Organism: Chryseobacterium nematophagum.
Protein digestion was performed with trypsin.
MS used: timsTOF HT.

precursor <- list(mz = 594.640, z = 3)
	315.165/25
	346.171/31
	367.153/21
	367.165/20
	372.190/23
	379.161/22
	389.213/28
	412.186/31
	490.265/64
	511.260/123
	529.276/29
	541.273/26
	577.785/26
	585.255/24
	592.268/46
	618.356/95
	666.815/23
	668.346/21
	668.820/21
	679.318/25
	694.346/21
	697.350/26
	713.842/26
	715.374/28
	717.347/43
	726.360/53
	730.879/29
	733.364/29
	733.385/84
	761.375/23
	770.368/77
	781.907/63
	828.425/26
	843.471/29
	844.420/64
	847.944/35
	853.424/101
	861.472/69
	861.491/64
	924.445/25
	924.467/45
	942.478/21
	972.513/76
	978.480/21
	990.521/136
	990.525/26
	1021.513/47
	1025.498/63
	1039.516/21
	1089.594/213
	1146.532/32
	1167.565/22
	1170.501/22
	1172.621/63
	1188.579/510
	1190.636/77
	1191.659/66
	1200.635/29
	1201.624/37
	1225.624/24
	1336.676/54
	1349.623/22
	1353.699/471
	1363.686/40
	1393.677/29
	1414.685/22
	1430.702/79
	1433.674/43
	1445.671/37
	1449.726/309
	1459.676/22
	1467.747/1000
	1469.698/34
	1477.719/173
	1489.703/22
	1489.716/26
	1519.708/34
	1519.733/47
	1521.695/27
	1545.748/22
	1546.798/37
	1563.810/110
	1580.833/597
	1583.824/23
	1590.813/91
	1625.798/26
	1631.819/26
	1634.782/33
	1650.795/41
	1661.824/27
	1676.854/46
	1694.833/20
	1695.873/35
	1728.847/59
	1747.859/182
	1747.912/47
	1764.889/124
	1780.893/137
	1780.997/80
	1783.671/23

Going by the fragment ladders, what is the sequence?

The precursor m/z of 594.640 at charge 3+ translates to a neutral mass of 1780.898 Da.

Beginning at water plus a proton (19.018), read the y ions from the C-terminus:
y? 389.213: +370.195 = a stretch of undetermined residues
y? 490.265: +101.052 = T
y? 618.356: +128.091 = K
y? 733.385: +115.029 = D
y? 861.472: +128.087 = K
y? 990.521: +129.049 = E
y? 1089.594: +99.073 = V
y? 1190.636: +101.042 = T
y? 1353.699: +163.063 = Y
y? 1467.747: +114.048 = N
y? 1580.833: +113.086 = L/I
Intact peptide (MH+) less the final y ion: 201.07 = a gap that could be N + S

Starting from a proton (1.007), the b series reads from the N-terminus:
b? 315.165: +314.158 = a gap that could be K + W, or Q + W
b? 592.268: +277.103 = a gap that could be N + Y
b? 1393.677: +801.409 = a stretch of undetermined residues
Gap between the last b ion and the whole peptide (MH+, less water): 370.22 = a stretch of undetermined residues

Sequence with mass gaps: [201.07 Da]LNYTVEKDKT[370.195 Da]. Any L could be I.

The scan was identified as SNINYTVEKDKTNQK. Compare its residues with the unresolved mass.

- SN: calculated 201.075, observed 201.07
- NQK: calculated 370.196, observed 370.195
Total: 1780.896 Da calculated, 1780.898 Da from the precursor.

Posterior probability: 99%
Ions assigned:
315.165  b3
372.190  y3-NH3
379.161  internal-NYT
389.213  y3
412.186  b4-NH3
490.265  y4
592.268  b5
618.356  y5
668.346  y11-H2O²⁺
697.350  b12²⁺
715.374  y6-H2O
733.385  y6
781.907  y13-H2O²⁺
843.471  y7-H2O
847.944  y14²⁺
861.472  y7
972.513  y8-H2O
990.521  y8
1089.594  y9
1146.532  b10-H2O
1172.621  y10-H2O
1190.636  y10
1336.676  y11-NH3
1353.699  y11
1393.677  b12
1449.726  y12-H2O
1467.747  y12
1489.716  b13-H2O
1563.810  y13-NH3
1580.833  y13
1676.854  y14-H2O